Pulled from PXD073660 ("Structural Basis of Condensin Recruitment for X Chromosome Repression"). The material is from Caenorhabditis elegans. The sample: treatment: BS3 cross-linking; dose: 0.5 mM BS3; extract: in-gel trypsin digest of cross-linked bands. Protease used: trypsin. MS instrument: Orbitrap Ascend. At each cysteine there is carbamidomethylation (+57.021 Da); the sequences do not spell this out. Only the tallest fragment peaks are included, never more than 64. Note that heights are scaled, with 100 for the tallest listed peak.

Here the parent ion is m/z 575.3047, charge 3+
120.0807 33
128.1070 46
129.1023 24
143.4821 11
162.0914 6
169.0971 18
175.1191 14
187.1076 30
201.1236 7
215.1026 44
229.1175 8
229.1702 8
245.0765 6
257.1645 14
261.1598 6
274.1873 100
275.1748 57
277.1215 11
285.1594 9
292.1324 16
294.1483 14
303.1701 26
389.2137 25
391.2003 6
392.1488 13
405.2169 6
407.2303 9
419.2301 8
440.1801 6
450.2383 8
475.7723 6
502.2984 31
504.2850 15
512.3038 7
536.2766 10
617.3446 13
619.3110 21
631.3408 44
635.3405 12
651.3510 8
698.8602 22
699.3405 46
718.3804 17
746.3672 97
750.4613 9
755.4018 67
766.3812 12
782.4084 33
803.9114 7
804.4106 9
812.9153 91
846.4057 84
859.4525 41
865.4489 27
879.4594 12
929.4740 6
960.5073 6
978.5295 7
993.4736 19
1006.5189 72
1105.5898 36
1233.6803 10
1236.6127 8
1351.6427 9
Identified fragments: 120.08: imm. F, 175.12: y1+, 187.11: a2+, 201.12: int DL-CO, 215.10: b2+, 229.12: int DL, 245.08: int DE, 261.16: int FL, 274.19: y2+, 277.12: int LM(+31.99), 292.13: int M(+31.99)K, 389.21: y3+, 391.20: int M(+31.99)KV, 392.15: int DLM(+31.99), 405.22: int LM(+31.99)K, 502.30: y4+, 504.29: int LM(+31.99)KV, 617.34: y10++, 619.31: b5+, 631.34: y5+, 698.86: y11++, 718.38: b6+, 746.37: y6+, 755.40: y12++, 766.38: b13-H2O++, 803.91: y13-H2O++, 804.41: y13-H2O++ 13C, 812.92: y13++, 859.45: y7+, 865.45: b7+, 978.53: b8+, 1006.52: y8+, 1105.59: y9+, 1233.68: y10+
Proposed peptide: VDLM(+31.99)KVFLDEIDVR
Confidence: 0.90
Mods: dioxidation on M4; Calculated monoisotopic mass: 1722.8862 Da; Precursor error: +3.5 ppm; Cleavages seen: 13 of 13; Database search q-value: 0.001; Protein's organism: Caenorhabditis elegans; Neutral mass: 1722.892 Da